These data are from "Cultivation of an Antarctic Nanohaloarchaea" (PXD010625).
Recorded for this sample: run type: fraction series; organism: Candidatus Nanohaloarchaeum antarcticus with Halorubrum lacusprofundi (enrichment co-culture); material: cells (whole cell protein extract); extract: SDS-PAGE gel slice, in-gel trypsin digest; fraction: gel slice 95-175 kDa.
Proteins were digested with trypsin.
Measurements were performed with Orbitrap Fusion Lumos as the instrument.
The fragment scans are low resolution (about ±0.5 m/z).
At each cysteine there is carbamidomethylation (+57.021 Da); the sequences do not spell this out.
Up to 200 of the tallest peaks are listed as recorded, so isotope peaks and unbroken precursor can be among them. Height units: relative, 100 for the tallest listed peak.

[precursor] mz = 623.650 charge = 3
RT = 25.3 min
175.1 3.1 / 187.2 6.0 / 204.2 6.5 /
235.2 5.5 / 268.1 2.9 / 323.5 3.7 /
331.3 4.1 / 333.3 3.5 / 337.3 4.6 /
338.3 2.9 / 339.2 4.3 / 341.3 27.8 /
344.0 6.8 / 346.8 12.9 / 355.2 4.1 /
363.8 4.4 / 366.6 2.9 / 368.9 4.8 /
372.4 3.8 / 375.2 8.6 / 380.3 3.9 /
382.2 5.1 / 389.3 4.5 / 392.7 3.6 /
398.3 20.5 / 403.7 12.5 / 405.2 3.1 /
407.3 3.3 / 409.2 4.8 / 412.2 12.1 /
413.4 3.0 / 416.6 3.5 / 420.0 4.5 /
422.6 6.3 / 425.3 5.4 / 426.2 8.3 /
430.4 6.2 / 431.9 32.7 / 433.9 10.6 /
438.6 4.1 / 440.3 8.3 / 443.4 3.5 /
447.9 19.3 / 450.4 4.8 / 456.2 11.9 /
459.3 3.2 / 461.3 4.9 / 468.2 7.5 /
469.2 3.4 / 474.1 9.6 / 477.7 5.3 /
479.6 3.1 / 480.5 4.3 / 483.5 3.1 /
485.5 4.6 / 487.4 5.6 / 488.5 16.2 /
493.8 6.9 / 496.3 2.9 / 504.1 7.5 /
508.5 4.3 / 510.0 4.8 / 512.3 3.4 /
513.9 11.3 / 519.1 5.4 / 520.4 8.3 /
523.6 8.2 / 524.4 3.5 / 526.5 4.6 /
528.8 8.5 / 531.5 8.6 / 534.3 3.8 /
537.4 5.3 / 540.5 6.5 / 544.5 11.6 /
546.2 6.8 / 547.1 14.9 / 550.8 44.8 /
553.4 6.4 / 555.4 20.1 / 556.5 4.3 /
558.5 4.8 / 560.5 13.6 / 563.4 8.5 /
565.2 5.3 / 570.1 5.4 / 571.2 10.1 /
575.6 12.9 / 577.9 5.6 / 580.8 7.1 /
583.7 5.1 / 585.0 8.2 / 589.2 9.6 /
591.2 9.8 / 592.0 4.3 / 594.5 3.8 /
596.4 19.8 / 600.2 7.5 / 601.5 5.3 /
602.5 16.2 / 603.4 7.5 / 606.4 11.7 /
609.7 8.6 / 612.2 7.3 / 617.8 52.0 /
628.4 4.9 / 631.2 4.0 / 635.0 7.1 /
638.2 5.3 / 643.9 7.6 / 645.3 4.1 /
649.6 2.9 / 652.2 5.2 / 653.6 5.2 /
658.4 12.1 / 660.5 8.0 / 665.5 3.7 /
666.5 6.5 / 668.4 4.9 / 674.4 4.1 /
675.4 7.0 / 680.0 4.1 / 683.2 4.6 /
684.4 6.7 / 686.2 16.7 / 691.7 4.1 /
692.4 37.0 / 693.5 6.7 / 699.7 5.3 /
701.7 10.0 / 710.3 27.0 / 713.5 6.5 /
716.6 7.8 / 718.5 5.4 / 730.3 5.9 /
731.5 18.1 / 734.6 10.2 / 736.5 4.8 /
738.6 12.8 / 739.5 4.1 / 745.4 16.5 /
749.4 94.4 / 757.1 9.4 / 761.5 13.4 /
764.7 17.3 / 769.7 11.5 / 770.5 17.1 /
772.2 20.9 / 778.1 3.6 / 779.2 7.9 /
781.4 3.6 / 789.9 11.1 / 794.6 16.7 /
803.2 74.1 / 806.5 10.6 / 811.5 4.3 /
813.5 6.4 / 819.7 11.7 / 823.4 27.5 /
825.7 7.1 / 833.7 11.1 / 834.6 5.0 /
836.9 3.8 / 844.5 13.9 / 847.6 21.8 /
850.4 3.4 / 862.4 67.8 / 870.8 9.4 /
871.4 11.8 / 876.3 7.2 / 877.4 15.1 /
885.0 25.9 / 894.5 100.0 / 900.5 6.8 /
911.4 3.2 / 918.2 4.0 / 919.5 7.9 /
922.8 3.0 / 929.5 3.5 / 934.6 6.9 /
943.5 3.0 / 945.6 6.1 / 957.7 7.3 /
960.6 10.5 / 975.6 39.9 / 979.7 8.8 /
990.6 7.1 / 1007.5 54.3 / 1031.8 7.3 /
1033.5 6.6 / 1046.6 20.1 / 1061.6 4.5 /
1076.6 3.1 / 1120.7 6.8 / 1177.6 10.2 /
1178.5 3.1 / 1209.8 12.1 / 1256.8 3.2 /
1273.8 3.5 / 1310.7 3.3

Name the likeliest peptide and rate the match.
SDQHQNLAIIGHVDHGK
Chance of being right: 99%

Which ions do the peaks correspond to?
a2 (175.1) | y2 (204.2) | y3 (341.3) | y6^2 or b6-18^2 (346.8) | b7^2 (412.2) | y8^2 (431.9) | a4 (440.3) | b8^2 (447.9) | y4 (456.2) | y9^2 (488.5) | y5 (555.4) | y5+i (556.5) | b5 (596.4) | precursor-18^3 (617.8) | y6 (692.4) | y6+i (693.5) | y13^2 (701.7) | b6 (710.3) | y7-18 (731.5) | y7 (749.4) | b7 (823.4) | y8-18 (844.5) | b8 (894.5) | y9 (975.6) | b9 (1007.5) | y10 (1046.6) | b10 (1120.7) | b11 (1177.6) | b11+i (1178.5) | y12 (1273.8)